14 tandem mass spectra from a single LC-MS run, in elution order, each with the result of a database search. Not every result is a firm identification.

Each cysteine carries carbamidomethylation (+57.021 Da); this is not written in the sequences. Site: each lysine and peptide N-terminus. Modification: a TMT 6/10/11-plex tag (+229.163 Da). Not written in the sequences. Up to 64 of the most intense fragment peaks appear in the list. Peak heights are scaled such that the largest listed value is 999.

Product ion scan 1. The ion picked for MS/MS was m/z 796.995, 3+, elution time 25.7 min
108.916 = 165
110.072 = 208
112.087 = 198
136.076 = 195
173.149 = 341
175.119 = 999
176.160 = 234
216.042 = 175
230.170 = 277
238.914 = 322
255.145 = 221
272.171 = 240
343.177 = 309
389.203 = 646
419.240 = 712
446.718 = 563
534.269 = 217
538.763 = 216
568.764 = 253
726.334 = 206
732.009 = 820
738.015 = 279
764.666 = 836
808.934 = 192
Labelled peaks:
- 175.119: y1
- 272.171: y2
- 419.240: y3
- 534.269: y4
- 389.203: y6++
- 446.718: y7++
- 255.145: y2-NH3
- 343.177: b4-H3PO4++
- 112.087: imm. R-NH3
- 136.076: imm. Y
- 216.042: imm. Y(ph)
- 230.170: tag ion
Assignment: S(ph)RDDLY(ph)DQDDSRDFPR
How sure: 90%

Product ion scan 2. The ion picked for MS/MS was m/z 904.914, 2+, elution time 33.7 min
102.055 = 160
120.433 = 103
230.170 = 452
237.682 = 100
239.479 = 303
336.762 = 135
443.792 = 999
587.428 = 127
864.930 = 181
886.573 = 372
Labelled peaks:
- 587.428: b1
- 886.573: b4
- 102.055: imm. E
- 230.170: tag ion
Assignment: KLADMY(ph)GGGEDD
How sure: 60%

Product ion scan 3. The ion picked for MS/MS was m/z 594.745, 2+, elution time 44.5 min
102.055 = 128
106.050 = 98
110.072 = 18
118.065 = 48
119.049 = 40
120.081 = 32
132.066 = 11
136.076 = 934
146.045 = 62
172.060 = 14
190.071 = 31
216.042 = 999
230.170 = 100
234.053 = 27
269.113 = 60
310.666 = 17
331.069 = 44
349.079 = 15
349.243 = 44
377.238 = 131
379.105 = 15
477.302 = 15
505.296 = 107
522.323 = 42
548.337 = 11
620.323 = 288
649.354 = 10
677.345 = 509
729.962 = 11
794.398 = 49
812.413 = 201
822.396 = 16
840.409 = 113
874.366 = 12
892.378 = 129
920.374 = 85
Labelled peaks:
- 106.050: y1
- 349.079: y2
- 377.238: b1
- 505.296: b2
- 620.323: b3
- 677.345: b4
- 840.409: b5
- 331.069: y2-H2O
- 822.396: b5-H2O
- 349.243: a1
- 477.302: a2
- 649.354: a4
- 812.413: a5
- 120.081: imm. F
- 136.076: imm. Y
- 216.042: imm. Y(ph)
- 230.170: tag ion
Assignment: FQDGYY(ph)S
How sure: 99%

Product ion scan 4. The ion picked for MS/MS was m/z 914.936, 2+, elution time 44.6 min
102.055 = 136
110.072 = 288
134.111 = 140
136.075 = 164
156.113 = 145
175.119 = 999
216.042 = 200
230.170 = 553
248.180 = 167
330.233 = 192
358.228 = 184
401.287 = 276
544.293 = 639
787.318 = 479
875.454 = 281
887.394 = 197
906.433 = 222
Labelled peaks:
- 175.119: y1
- 401.287: y3
- 358.228: b1
- 544.293: b3
- 787.318: b4
- 330.233: a1
- 906.433: parent-NH3++
- 136.075: imm. Y
- 216.042: imm. Y(ph)
- 230.170: tag ion
Assignment: QADY(ph)VPSDQDLLR
How sure: 90%

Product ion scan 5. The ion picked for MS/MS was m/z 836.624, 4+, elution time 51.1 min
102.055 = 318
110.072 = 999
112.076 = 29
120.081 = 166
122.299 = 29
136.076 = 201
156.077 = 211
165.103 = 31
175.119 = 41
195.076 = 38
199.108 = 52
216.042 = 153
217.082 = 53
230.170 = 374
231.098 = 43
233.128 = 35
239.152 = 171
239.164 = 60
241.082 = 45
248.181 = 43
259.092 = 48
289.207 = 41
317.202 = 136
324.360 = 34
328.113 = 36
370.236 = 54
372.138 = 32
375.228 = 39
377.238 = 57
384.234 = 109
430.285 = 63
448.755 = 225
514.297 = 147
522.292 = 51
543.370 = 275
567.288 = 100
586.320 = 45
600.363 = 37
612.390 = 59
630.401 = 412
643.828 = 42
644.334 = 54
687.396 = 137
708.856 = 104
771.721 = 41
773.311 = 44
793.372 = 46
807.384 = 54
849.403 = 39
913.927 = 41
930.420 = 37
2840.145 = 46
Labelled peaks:
- 156.077: y1
- 600.363: y3
- 687.396: y4
- 930.420: y5
- 317.202: b1
- 430.285: b2
- 543.370: b3
- 630.401: b4
- 384.234: b5++
- 448.755: b6++
- 522.292: b7++
- 586.320: b8++
- 643.828: b9++
- 612.390: b4-H2O
- 375.228: b5-H2O++
- 807.384: b12-H3PO4++
- 289.207: a1
- 217.082: internal-DT
- 231.098: internal-TE
- 241.082: internal-EE-H2O
- 259.092: internal-EE
- 102.055: imm. E
- 110.072: imm. H
- 120.081: imm. F
- 136.076: imm. Y
- 216.042: imm. Y(ph)
- 230.170: tag ion
- 644.334: b9++ M+1
Assignment: SLLSHEFQDET(ph)DTEEETLY(ph)SSKH
How sure: 75%
Other possibilities: SLLSHEFQDETDTEEET(ph)LY(ph)SSKH, probability 10%; SLLSHEFQDETDT(ph)EEETLY(ph)SSKH, probability 5%
Too few site-determining ions to place the modification firmly.

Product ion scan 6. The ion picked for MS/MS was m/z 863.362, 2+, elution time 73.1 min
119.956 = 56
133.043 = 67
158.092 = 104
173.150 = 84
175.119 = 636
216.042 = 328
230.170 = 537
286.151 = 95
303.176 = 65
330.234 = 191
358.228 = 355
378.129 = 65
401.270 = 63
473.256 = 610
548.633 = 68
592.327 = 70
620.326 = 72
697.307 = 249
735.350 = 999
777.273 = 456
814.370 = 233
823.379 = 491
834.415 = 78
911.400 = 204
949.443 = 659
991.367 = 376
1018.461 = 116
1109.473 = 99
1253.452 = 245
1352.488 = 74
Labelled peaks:
- 175.119: y1
- 303.176: y2
- 777.273: y5
- 991.367: y7
- 1253.452: y9
- 358.228: b1
- 473.256: b2
- 620.326: b3
- 735.350: b4
- 834.415: b5
- 949.443: b6
- 1109.473: b7
- 1352.488: b8
- 158.092: y1-NH3
- 286.151: y2-NH3
- 330.234: a1
- 592.327: a3
- 814.370: parent-H3PO4++
- 378.129: internal-DFD
- 133.043: imm. C(cam)
- 216.042: imm. Y(ph)
- 230.170: tag ion
Assignment: QDFDVDCY(ph)AQR
How sure: 99%

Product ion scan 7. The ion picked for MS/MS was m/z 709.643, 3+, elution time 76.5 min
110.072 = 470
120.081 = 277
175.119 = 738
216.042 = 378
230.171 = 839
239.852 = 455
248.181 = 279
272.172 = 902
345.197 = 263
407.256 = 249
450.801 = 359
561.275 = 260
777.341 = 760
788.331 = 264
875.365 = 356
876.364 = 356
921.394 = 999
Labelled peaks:
- 175.119: y1
- 272.172: y2
- 788.331: y6
- 875.365: y7
- 345.197: b1
- 561.275: b3
- 777.341: b5
- 921.394: b7
- 216.042: imm. Y(ph)
- 230.171: tag ion
- 876.364: y7 M+1
Assignment: DESTDSGLSMSSY(ph)SVPR
How sure: 98%

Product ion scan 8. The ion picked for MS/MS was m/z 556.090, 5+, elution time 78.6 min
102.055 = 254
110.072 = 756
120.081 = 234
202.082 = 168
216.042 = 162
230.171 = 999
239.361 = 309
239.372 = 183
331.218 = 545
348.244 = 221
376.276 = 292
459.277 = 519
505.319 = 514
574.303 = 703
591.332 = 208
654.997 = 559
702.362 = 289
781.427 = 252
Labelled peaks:
- 376.276: y1
- 505.319: y2
- 781.427: y4
- 331.218: b1
- 459.277: b2
- 574.303: b3
- 702.362: b4
- 202.082: internal-SN
- 102.055: imm. E
- 110.072: imm. H
- 120.081: imm. F
- 216.042: imm. Y(ph)
- 230.171: tag ion
Assignment: TQDQISNIKY(ph)HEEFEK
How sure: 60%
Other possibilities: TQDQIS(ph)NIKYHEEFEK, probability 30%
Too few site-determining ions to place the modification firmly.

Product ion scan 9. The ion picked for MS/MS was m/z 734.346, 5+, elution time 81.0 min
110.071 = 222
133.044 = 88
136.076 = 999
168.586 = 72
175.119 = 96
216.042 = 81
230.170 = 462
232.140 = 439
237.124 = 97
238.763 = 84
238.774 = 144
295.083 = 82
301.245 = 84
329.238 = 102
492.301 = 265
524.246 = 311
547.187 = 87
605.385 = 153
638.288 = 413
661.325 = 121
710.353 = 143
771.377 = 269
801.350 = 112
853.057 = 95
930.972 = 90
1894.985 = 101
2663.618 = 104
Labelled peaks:
- 175.119: y1
- 232.140: y2
- 524.246: y4
- 638.288: y5
- 801.350: y6
- 329.238: b1
- 492.301: b2
- 605.385: b3
- 301.245: a1
- 110.071: imm. H
- 133.044: imm. C(cam)
- 136.076: imm. Y
- 216.042: imm. Y(ph)
- 230.170: tag ion
Assignment: VYLCNQDENHKHAQDY(ph)VLTYNYEGR
How sure: 55%
Other possibilities: VYLCNQDENHKHAQDYVLT(ph)YNYEGR, probability 30%
Too few site-determining ions to place the modification firmly.

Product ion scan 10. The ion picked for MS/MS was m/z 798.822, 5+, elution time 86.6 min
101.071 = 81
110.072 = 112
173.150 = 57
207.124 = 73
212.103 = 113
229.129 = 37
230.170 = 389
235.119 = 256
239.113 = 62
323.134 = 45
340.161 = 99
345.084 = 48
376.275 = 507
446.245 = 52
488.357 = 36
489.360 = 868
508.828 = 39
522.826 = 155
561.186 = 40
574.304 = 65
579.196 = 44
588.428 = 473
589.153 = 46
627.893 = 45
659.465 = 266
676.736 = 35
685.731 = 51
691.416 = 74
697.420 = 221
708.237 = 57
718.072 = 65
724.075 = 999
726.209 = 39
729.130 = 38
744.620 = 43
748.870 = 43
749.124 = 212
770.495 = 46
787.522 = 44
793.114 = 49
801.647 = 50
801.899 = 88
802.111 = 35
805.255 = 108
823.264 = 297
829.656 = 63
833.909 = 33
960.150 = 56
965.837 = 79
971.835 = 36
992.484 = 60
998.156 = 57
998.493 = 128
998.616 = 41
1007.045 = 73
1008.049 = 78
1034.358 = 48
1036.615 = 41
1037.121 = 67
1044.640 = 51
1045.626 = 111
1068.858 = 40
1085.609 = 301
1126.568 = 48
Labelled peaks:
- 376.275: y1
- 489.360: y2
- 588.428: y3
- 659.465: y4
- 787.522: y5
- 998.616: y7
- 446.245: b2
- 574.304: b3
- 1044.640: b5
- 522.826: b5++
- 627.893: b7++
- 685.731: b11+++
- 1085.609: b12++
- 724.075: b12+++
- 802.111: b14+++
- 998.156: b18+++
- 770.495: y5-NH3
- 207.124: internal-PH-CO
- 212.103: internal-PN
- 235.119: internal-PH
- 239.113: internal-HT
- 340.161: internal-PNQ
- 345.084: internal-TY(ph)
- 579.196: internal-PHTY(ph)
- 589.153: internal-TY(ph)ED
- 708.237: internal-PHTY(ph)E
- 823.264: internal-PHTY(ph)ED
- 101.071: imm. Q
- 110.072: imm. H
- 230.170: tag ion
- 998.493: b18+++ M+1
Assignment: SEQLKPLKTY(ph)VDPHTY(ph)EDPNQAVLK
How sure: 45%
Other possibilities: SEQLKPLKT(ph)YVDPHTY(ph)EDPNQAVLK, probability 25%; SEQLKPLKTY(ph)VDPHT(ph)YEDPNQAVLK, probability 15%; SEQLKPLKT(ph)YVDPHT(ph)YEDPNQAVLK, probability 5%
Too few site-determining ions to place the modification firmly.

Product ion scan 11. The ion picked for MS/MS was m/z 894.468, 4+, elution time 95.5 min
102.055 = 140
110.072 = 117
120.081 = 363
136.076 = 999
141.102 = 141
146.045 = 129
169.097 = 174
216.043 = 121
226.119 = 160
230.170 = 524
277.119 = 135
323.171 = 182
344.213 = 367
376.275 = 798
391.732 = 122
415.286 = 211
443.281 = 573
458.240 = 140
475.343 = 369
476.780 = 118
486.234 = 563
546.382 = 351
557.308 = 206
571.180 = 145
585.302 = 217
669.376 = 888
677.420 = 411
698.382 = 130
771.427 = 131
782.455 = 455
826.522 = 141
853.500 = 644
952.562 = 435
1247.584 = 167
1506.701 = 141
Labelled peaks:
- 376.275: y1
- 475.343: y2
- 546.382: y3
- 677.420: y4
- 1247.584: y8
- 344.213: b1
- 443.281: b2
- 669.376: b4
- 782.455: b5
- 853.500: b6
- 952.562: b7
- 415.286: a2
- 141.102: internal-PA-CO
- 169.097: internal-PA
- 226.119: internal-PQ
- 277.119: internal-FE
- 323.171: internal-PPQ
- 486.234: internal-PPQY
- 571.180: internal-PTY(ph)E
- 585.302: internal-PPQYV
- 698.382: internal-PPQYVL
- 102.055: imm. E
- 120.081: imm. F
- 136.076: imm. Y
- 216.043: imm. Y(ph)
- 230.170: tag ion
Assignment: NVPEIAVYPAFEAPPQYVLPTY(ph)EMAVK
How sure: 80%

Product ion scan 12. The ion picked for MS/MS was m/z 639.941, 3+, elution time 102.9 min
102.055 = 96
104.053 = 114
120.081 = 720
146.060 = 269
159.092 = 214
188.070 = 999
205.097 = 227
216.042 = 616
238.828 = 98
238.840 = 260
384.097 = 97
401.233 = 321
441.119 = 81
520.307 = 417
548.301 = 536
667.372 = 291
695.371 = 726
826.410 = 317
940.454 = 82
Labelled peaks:
- 205.097: y1
- 401.233: b2
- 548.301: b3
- 695.371: b4
- 826.410: b5
- 940.454: b7
- 520.307: a3
- 667.372: a4
- 104.053: imm. M
- 120.081: imm. F
- 159.092: imm. W
- 216.042: imm. Y(ph)
Assignment: GNFFMGGSDGGY(ph)TIW
How sure: 60%
Other possibilities: GNFFMGGSDGGYT(ph)IW, probability 20%; GNFFMGGS(ph)DGGYTIW, probability 10%
Too few site-determining ions to place the modification firmly.

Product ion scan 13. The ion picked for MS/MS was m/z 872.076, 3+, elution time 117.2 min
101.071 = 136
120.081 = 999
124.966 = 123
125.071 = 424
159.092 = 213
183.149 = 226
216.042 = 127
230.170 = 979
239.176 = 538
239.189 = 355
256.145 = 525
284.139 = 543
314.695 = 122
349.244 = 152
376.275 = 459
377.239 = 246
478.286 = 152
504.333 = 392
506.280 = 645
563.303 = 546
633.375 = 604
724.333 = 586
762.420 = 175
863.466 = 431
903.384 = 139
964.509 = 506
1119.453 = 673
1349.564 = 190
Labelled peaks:
- 376.275: y1
- 504.333: y2
- 633.375: y3
- 762.420: y4
- 863.466: y5
- 964.509: y6
- 377.239: b1
- 506.280: b2
- 563.303: b3
- 903.384: b5
- 1119.453: b7
- 1349.564: b9-H2O
- 349.244: a1
- 478.286: a2
- 256.145: internal-PW-CO
- 284.139: internal-PW
- 101.071: imm. Q
- 120.081: imm. F
- 159.092: imm. W
- 216.042: imm. Y(ph)
- 230.170: tag ion
Assignment: FEGPY(ph)TDFTPWTTEEQK
How sure: 99%

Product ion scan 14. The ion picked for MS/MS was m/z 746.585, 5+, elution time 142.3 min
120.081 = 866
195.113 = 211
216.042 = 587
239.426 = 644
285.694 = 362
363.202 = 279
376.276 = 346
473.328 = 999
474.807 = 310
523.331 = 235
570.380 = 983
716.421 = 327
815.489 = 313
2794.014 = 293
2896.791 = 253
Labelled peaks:
- 376.276: y1
- 473.328: y2
- 570.380: y3
- 285.694: y3++
- 474.807: y7++
- 523.331: y8++
- 716.421: b4
- 815.489: b5
- 195.113: internal-PP
- 363.202: internal-APPP
- 120.081: imm. F
- 216.042: imm. Y(ph)
Assignment: LLMEVY(ph)GFSDSFSGVDSVQELAPPPALPPK
How sure: 60%

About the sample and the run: Species sampled: Homo sapiens. The study examines tyrosine kinase signaling networks downstream of HER2 inhibition in HER2-positive breast cancer cells, using a HER2-targeting DARPin, to look for a common adaptive response program. Phosphotyrosine peptides were enriched and quantified label-free by LC-MS. Tryptic digestion, phosphotyrosine immunoprecipitation followed by IMAC enrichment; label-free LC-MS/MS on a Q Exactive. Sample conditions: material: epithelial cells; health: HER2-positive breast cancer; extract: phosphotyrosine immunoprecipitation and IMAC phosphopeptide enrichment. The peptides come from proteins digested with trypsin. Fragmentation by HCD; spectra measured on Q Exactive.